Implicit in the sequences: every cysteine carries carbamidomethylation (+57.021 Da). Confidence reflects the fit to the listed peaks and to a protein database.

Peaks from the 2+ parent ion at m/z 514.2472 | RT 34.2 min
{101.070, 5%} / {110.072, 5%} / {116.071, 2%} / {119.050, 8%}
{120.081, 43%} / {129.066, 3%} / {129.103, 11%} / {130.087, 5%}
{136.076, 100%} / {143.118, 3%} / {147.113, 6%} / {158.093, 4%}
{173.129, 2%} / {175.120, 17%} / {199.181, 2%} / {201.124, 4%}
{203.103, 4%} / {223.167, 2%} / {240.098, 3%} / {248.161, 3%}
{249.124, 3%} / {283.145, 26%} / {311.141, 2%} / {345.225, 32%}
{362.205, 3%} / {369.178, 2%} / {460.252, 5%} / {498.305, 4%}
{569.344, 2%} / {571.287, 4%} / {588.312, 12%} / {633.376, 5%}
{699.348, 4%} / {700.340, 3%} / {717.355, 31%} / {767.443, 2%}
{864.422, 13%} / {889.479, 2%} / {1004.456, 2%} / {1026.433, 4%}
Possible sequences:
1) YFEQDGIR - 99%
Elemental formula: C46H66N12O15
Calculated monoisotopic mass: 1026.4771 Da
Error: +2.7 ppm
Matched intensity: 76%
Neutral mass: 1026.480 Da
Fragment ions: immonium Q 101.070, immonium F 120.081, immonium Y 136.076, y1-NH3 158.093, y1 175.120, a2 283.145, b2 311.141, y3 345.225, y4 460.252, y5-NH3 571.287, y5 588.312, y6-H2O 699.348, y6 717.355, y7 864.422

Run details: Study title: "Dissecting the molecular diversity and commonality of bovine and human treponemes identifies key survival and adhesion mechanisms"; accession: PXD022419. Sample details: material: cell pellet. Digest: trypsin. Instrument: Q Exactive.